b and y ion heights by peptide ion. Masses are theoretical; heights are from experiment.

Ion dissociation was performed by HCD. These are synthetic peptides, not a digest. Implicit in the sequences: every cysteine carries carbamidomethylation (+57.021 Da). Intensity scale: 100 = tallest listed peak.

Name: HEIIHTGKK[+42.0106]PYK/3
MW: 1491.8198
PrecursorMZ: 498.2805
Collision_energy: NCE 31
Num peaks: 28
147.113 48 y1
267.109 70 b2
310.176 16 y2
315.672 64 b5++
366.195 27 b6++
380.193 55 b3
381.729 9 y6++
394.706 5 b7++
407.229 69 y3
432.253 48 y7++
458.754 7 b8++
493.277 100 b4
500.782 34 y8++
543.806 31 b9++
557.324 9 y9++
577.334 31 y4
592.333 9 b10++
613.866 17 y10++
630.336 18 b5
673.864 25 b11++
678.388 41 y11++
705.429 8 y5
731.383 2 b6
762.451 48 y6
788.405 4 b7
863.499 46 y7
916.500 5 b8
1000.557 8 y8

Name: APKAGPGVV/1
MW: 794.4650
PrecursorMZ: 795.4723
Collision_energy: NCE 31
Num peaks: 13
169.097 22 b2
217.155 3 y2
297.192 43 b3
368.229 83 b4
371.229 44 y4
425.251 90 b5
428.250 29 y5
499.287 22 y6
522.303 4 b6
579.325 11 b7
627.382 54 y7
678.393 100 b8
724.435 45 y8

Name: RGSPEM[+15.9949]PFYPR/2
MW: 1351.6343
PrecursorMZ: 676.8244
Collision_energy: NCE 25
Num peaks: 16
175.119 24 y1
214.130 10 b2
272.172 42 y2
301.162 19 b3
386.176 11 b7++
435.235 12 y3
459.711 17 b8++
527.257 100 b5
674.293 48 b6
679.356 29 y5
826.392 43 y6
918.414 32 b8
1052.487 12 y8
1081.477 68 b9
1178.530 14 b10
1196.541 38 y10

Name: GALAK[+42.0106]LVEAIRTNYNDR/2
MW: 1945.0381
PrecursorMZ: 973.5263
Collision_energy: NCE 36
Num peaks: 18
175.119 100 y1
242.150 69 b3
290.146 8 y2
313.187 31 b4
404.189 3 y3
483.293 26 b5
561.786 32 y9++
567.252 8 y4
596.377 10 b6
681.295 8 y5
732.384 5 y12++
782.343 18 y6
817.436 2 y13++
824.488 3 b8
852.955 11 y14++
909.497 3 y15++
1164.710 4 b11
1771.934 28 b16

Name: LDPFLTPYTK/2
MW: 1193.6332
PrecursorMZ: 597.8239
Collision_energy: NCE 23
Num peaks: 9
229.118 4 b2
483.768 100 y8++
508.277 2 y4
541.282 4 y9++
586.324 2 b5
609.324 4 y5
722.408 4 y6
869.477 2 y7
966.529 9 y8

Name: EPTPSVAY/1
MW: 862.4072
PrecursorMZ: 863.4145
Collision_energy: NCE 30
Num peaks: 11
182.081 5 y1
227.103 7 b2
253.118 8 y2
328.150 9 b3
352.187 8 y3
439.219 6 y4
512.235 6 b5
536.271 100 y5
611.304 16 b6
637.319 8 y6
682.341 13 b7

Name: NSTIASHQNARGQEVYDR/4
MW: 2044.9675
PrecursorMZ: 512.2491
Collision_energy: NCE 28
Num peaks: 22
175.119 12 y1
202.082 14 b2
453.209 9 y3
491.571 22 y12+++
511.754 19 y8++
512.744 45 b10++
520.582 28 y13+++
544.261 100 y14+++
547.273 4 y9++
552.278 3 y4
581.956 87 y15+++
604.294 20 y10++
615.638 62 y16+++
619.305 2 b12++
644.649 31 y17+++
668.324 26 y11++
711.342 6 b7
736.853 13 y12++
780.369 23 y13++
815.888 42 y14++
866.400 3 y7
872.430 3 y15++

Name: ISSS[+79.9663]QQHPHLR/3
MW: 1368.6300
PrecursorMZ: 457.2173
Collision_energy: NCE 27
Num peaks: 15
175.119 9 y1
201.123 24 b2
261.661 9 y4++
288.203 5 y2
330.190 5 y5++
425.262 4 y3
458.249 22 y7++
522.315 70 y4
541.748 9 y8++
585.264 15 y9++
628.780 100 y10++
659.374 19 y5
787.432 5 y6
915.491 10 y7
1082.442 2 b9

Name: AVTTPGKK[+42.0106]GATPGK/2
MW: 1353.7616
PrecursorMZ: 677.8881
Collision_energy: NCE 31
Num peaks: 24
147.113 7 y1
171.113 25 b2
204.134 6 y2
272.160 14 b3
301.187 67 y3
328.192 1 b7++
373.208 3 b4
402.235 7 y4
443.261 1 y9++
491.788 83 y10++
530.293 8 y6
542.311 21 y11++
592.835 24 y12++
642.370 4 y13++
700.399 8 y7
825.483 4 b8
828.494 1 y8
885.515 9 y9
953.541 3 b10
982.568 100 y10
1054.589 16 b11
1083.616 12 y11
1184.663 17 y12
1208.663 1 b13

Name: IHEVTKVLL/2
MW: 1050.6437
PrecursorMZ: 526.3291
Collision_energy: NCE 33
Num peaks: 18
132.102 7 y1
245.186 36 y2
251.150 88 b2
354.706 7 b6++
380.193 36 b3
404.240 43 b7++
460.782 23 b8++
469.787 100 y8++
472.349 7 y4
479.261 17 b4
573.397 9 y5
580.309 12 b5
672.465 9 y6
708.404 19 b6
801.508 26 y7
807.472 21 b7
920.556 3 b8
938.567 3 y8